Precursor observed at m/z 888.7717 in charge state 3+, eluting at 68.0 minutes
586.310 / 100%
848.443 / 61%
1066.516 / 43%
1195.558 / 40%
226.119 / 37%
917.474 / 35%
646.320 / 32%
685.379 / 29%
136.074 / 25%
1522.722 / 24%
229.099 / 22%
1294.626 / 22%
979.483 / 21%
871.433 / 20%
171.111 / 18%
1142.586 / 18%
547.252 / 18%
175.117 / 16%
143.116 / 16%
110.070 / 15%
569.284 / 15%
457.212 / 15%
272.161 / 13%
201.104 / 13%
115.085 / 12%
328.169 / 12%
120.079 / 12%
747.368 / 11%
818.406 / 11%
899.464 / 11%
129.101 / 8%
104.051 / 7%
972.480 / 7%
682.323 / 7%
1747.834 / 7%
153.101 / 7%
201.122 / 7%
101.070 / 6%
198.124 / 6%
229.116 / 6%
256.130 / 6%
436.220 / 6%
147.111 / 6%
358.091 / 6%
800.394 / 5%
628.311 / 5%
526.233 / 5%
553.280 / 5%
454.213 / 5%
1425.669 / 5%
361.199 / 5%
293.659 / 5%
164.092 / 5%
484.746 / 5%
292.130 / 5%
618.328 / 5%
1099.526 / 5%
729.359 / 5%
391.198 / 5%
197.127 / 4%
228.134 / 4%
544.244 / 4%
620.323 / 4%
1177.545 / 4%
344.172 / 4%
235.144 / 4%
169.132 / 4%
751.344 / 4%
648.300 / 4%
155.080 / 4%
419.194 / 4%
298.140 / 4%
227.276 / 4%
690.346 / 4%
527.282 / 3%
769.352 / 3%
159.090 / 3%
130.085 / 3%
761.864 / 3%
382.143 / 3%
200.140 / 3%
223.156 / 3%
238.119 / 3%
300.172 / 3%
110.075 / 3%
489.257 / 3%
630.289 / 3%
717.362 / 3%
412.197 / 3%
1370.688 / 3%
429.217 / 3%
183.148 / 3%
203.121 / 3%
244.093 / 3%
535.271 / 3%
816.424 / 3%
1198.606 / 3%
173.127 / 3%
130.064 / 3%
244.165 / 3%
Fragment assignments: y1 175.12, y2 361.20, y3 489.26, y4 586.31, y4++ 293.66, y5 685.38, y6 848.44, y7 979.48, y8 1066.52, y9 1195.56, y10 1294.63, y11 1425.67, y12 1522.72, y12++ 761.86, y14 1747.83, b2 171.11, b3 272.16, b6 527.28, b7 690.35, b8 818.41, b9 917.47, b11 1142.59, b13 1370.69, y2-NH3 344.17, y4-NH3 569.28, y9-H2O 1177.55, b2-H2O 153.10, b8-H2O 800.39, b9-H2O 899.46, a2 143.12, a3 244.17, internal PG 155.08, internal VP-CO 169.13, internal VT-CO 173.13, internal VP 197.13, internal PQ-CO 198.12, internal QV-CO 200.14, internal PM-CO 201.10, internal VT 201.12, internal PQ 226.12, internal QV 228.13, internal PM 229.10, internal TPG-H2O 238.12, internal TPG 256.13, internal YQ 292.13, internal PMV 328.17, internal SMY 382.14, internal YQV 391.20, internal PQW 412.20, internal PGTY 419.19, internal PQPM 454.21, internal PMVE 457.21, internal PMVES 544.24, internal PGTYQ 547.25, internal PQPMV 553.28, internal PGTYQV 646.32, internal PQPMVE 682.32, Imm-Q 101.07, Imm-M 104.05, Imm-Y 136.07, Imm-W 159.09
Suggested sequence: AVTPGTYQVPQPMVESMYVPQWR - almost certain
Modifications: none; Precursor error: +2.1 ppm; Intensity explained: 80%; Bond coverage: 18 of 22; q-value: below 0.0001; Neutral mass: 2663.293 Da

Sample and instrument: Proteins were subjected to digestion with trypsin. The spectra were recorded with HCD fragmentation.